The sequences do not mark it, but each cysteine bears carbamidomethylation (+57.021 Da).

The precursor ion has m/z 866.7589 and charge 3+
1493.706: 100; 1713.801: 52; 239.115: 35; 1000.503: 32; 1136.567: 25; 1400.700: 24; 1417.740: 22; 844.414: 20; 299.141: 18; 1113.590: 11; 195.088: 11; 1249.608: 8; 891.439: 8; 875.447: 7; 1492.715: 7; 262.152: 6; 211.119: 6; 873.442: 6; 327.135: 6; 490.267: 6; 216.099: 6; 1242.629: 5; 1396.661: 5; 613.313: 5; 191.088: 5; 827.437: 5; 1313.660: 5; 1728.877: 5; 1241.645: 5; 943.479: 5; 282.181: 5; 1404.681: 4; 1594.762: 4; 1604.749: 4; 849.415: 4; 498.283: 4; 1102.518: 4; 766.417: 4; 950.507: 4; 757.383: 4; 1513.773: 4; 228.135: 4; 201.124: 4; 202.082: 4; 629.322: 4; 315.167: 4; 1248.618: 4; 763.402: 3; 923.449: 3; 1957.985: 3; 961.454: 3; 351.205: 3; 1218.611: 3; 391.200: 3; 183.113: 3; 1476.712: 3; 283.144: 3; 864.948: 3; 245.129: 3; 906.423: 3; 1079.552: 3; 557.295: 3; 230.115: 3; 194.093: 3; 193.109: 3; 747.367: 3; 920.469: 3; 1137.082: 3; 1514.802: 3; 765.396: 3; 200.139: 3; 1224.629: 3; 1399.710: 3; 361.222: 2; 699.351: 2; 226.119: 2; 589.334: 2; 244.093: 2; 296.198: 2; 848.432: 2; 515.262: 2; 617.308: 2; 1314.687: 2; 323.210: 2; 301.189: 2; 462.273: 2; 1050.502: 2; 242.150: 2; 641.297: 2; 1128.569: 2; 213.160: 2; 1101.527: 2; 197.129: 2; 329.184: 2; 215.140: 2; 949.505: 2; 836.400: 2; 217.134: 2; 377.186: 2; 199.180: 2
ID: YYSNLTQSQISAELGVSQMHVSR
Estimated probability: 99%
Lower-ranked matches: none close
Modified residues: none; Chemical formula: C111H176N32O38S; Precursor mass error: +0.2 ppm; Explained intensity: 32%; Cleavages seen: 16 of 22; Protein: RNA polymerase sigma factor SigF (sigF4, A0ABY3Z1G0); Position in protein: 230-252; Protein's organism: Streptomyces rimosus
Annotated peaks: 262.152 y2; 361.222 y3; 498.283 y4; 629.322 y5; 315.167 y5²⁺; 757.383 y6; 844.414 y7; 943.479 y8; 1000.503 y9; 1113.590 y10; 557.295 y10²⁺; 1242.629 y11; 1313.660 y12; 1400.700 y13; 1513.773 y14; 1728.877 y16; 864.948 y16²⁺; 1957.985 y18; 1136.567 y21²⁺; 327.135 b2; 641.297 b5; 245.129 y2-NH3; 1224.629 y11-H2O; 613.313 y11-NH3²⁺; 920.469 y17-NH3²⁺; 299.141 a2; 329.184 int. NLT

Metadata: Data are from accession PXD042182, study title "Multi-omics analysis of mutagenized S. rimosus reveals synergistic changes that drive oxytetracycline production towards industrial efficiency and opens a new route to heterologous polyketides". This sample is of Streptomyces rimosus subsp. rimosus origin. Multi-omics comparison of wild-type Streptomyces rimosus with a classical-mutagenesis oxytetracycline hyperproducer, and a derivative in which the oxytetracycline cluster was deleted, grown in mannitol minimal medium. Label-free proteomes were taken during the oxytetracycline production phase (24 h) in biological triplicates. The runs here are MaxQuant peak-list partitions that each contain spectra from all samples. Sample details: material: cells. The peptides result from digestion with trypsin. The measurements were made on Q Exactive HF. Multiply charged fragments may be listed at their singly charged m/z, since the data were charge-deconvoluted.